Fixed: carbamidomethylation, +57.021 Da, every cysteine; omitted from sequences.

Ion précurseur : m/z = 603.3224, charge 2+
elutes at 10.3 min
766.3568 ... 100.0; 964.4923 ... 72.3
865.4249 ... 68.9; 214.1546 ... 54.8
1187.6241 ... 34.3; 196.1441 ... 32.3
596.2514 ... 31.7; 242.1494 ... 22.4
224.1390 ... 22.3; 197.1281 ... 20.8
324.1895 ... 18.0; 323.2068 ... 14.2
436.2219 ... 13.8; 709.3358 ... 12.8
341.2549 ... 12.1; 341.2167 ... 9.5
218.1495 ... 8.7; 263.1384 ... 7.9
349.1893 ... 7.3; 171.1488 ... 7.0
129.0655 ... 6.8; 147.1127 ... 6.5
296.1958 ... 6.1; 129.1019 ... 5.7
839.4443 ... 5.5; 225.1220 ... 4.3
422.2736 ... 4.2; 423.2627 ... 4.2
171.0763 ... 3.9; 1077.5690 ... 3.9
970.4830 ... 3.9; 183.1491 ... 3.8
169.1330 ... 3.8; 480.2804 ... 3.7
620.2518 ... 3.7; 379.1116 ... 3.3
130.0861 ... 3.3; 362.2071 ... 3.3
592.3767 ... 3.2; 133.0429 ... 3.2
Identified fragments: 147.1127 (y1), 218.1495 (y2), 349.1893 (y3), 436.2219 (y4), 596.2514 (y5), 709.3358 (y6), 766.3568 (y7), 865.4249 (y8), 964.4923 (y9), 1077.5690 (y10), 242.1494 (b2), 341.2167 (b3), 129.1019 (y1-H2O), 130.0861 (y1-NH3), 224.1390 (b2-H2O), 225.1220 (b2-NH3), 323.2068 (b3-H2O), 324.1895 (b3-NH3), 422.2736 (b4-H2O), 423.2627 (b4-NH3), 480.2804 (b5-NH3), 592.3767 (b6-H2O), 839.4443 (b8-H2O), 970.4830 (b9-H2O), 214.1546 (a2), 379.1116 (int. CSM), 133.0429 (imm(C(cam)))
Best hit: QIVVGICSMAK, probability 99%
Molecular formula: C51H92N14O15S2
Precursor mass error: -0.5 ppm
Bonds covered: 10 of 10
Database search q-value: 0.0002
Precursor neutral mass: 1204.630 Da
Order taken from the database: none

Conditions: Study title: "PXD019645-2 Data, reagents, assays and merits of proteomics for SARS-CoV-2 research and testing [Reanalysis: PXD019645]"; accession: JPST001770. Protein cleavage by trypsin. These spectra were measured on Orbitrap Fusion Lumos.